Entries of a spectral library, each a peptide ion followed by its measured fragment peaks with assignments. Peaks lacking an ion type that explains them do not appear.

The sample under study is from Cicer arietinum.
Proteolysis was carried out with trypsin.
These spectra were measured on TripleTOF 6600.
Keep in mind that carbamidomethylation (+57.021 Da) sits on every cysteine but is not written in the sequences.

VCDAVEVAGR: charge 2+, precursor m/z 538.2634
  232.114	286 "a2"
  260.109	143 "b2"
  446.172	143 "b4"
  488.723	143 "y9++"
  531.292	364 "y5"
  630.360	857 "y6"
  701.396	214 "y7"
  816.419	1000 "y8"
Assignment confidence: 0.99

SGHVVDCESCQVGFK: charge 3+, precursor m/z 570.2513
  133.042	120 "imm. C(cam)"
  147.114	301 "y1"
  282.120	120 "b3"
  294.184	241 "y2"
  351.204	120 "y3"
  381.188	301 "b4"
  445.187	120 "internal CQVG"
  564.250	60 "p-H2O+++"
  738.357	182 "y6"
  755.306	278 "b7"
  825.383	1000 "y7"
  884.346	180 "b8"
  1310.546	50 "y11-H2O"
Assignment confidence: 0.99

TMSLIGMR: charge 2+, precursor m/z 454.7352
  104.053	28 "imm. M"
  112.086	19 "imm. R-NH3"
  175.117	28 "y1"
  201.122	47 "internal SL"
  205.101	354 "a2"
  233.096	113 "b2"
  302.116	47 "b3-H2O"
  320.128	66 "b3"
  346.153	38 "y3-NH3"
  363.179	179 "y3"
  445.736	28 "p-H2O++"
  459.232	19 "y4-NH3"
  476.264	189 "y4"
  589.348	132 "y5"
  658.376	28 "y6-H2O"
  676.380	1000 "y6"
Assignment confidence: 0.90

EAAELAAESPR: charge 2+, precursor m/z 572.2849
  173.091	541 "a2"
  359.204	270 "y3"
  383.155	630 "b4-H2O"
  488.255	270 "y4"
  514.245	180 "b5"
  559.282	450 "y5"
  630.325	1000 "y6"
  743.411	811 "y7"
  872.443	541 "y8"
  943.485	180 "y9"
Assignment confidence: 0.99

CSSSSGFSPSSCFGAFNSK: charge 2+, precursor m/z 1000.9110
  120.081	174 "imm. F"
  147.113	87 "y1"
  248.071	217 "b2"
  317.091	261 "b3-H2O"
  331.163	87 "y3-NH3"
  348.181	130 "y3"
  495.250	224 "y4"
  566.301	87 "y5"
  623.312	130 "y6"
  770.374	391 "y7"
  782.280	43 "b8-H2O"
  930.401	87 "y8"
  1017.433	174 "y9"
  1184.524	130 "y11-NH3"
  1201.535	1000 "y11"
  1271.535	87 "y12-NH3"
  1288.561	437 "y12"
  1435.646	87 "y13"
  1579.653	43 "y15"
Assignment confidence: 0.99